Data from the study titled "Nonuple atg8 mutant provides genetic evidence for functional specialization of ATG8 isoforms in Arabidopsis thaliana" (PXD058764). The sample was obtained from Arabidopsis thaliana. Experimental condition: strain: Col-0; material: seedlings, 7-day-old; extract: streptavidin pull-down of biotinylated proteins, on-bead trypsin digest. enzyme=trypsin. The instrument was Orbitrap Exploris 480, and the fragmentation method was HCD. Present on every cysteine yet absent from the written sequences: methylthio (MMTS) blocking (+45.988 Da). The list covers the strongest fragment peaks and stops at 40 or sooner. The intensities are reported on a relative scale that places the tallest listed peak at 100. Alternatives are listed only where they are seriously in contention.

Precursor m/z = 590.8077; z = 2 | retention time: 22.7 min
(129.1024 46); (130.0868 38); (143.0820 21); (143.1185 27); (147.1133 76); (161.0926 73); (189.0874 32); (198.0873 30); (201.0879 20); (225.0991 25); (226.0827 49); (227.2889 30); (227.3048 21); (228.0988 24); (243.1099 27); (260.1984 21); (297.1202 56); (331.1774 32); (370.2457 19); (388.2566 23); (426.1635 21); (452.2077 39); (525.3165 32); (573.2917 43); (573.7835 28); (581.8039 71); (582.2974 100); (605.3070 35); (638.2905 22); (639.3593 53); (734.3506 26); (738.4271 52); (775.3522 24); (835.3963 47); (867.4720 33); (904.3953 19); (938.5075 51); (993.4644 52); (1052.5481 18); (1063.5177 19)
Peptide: QNAEVNHQLK
Confidence in the match: 99%
Competing matches: none in contention
PTMs: none; Elemental formula: C49H81N17O17; Calculated mass: 1179.5996 Da; Precursor error: +1.0 ppm; Residues the ladder does not order: none
Marked peaks: 129.1024: y1-H2O, 130.0868: y1-NH3, 147.1133: y1, 201.0879: internal AE, 225.0991: b2-H2O, 226.0827: b2-NH3, 243.1099: b2, 260.1984: y2, 297.1202: b3-NH3, 370.2457: y3-H2O, 388.2566: y3, 426.1635: b4-NH3, 452.2077: b8-H2O(2+), 525.3165: y4, 581.8039: parent-H2O(2+), 582.2974: parent-NH3(2+), 638.2905: b6-H2O, 639.3593: y5, 738.4271: y6, 775.3522: b7-H2O, 867.4720: y7, 904.3953: b8-NH3, 938.5075: y8, 1052.5481: y9